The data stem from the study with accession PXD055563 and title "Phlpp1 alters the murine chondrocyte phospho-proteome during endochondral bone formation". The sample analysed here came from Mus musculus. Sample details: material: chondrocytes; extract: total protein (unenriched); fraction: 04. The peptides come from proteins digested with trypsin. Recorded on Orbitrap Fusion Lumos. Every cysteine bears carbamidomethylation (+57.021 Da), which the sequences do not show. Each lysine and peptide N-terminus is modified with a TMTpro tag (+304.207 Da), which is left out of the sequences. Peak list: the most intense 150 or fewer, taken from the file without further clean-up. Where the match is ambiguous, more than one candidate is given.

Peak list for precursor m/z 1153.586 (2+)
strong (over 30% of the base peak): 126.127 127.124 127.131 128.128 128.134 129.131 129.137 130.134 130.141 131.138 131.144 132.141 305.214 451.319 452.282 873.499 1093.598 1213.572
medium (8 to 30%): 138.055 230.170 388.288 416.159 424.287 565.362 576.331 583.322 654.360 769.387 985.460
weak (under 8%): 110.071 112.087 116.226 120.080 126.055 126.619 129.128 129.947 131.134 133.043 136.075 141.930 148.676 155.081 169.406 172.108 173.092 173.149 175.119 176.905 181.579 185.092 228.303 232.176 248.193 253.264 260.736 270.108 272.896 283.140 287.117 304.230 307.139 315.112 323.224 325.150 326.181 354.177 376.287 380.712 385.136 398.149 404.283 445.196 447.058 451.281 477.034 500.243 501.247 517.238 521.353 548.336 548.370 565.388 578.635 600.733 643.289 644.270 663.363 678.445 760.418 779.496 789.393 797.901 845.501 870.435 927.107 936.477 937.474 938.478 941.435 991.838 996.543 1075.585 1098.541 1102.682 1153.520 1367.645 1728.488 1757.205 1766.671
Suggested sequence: FMADTDLDPGCTLNK - 99%
Modifications: only the fixed ones | Molecular formula: C87[13C]14H162N20[15N]4O32S2 | Calculated mass: 2305.1580 Da | Matched intensity: 79% | Backbone bonds with an ion: 14 of 14 | From protein: Threonine--tRNA ligase 1, cytoplasmic (Tars1, Q9D0R2) | Residues: 645-659 | Taxon: Mus musculus | Observed mass: 2305.157 Da | Residues the ladder does not order: none
Peaks accounted for: 451.319: y1; 565.362: y2; 678.445: y3; 779.496: y4; 996.543: y6; 1093.598: y7; 452.282: b1; 583.322: b2; 654.360: b3; 769.387: b4; 870.435: b5; 985.460: b6; 1098.541: b7; 1213.572: b8; 1367.645: b10; 548.336: y2-NH3; 1075.585: y7-H2O; 424.287: a1; 155.081: internal PG; 270.108: internal DPG; 315.112: internal PGC; 416.159: internal PGCT; 445.196: internal DTDL; 643.289: internal PGCTLN; 120.080: imm F; 133.043: imm C(cam); 305.214: tag ion; 126.127: tag reporter; 127.124: tag reporter; 127.131: tag reporter; 128.128: tag reporter; 128.134: tag reporter; 129.128: tag reporter; 129.131: tag reporter; 129.137: tag reporter; 130.134: tag reporter; 130.141: tag reporter; 131.134: tag reporter; 131.138: tag reporter; 131.144: tag reporter; 132.141: tag reporter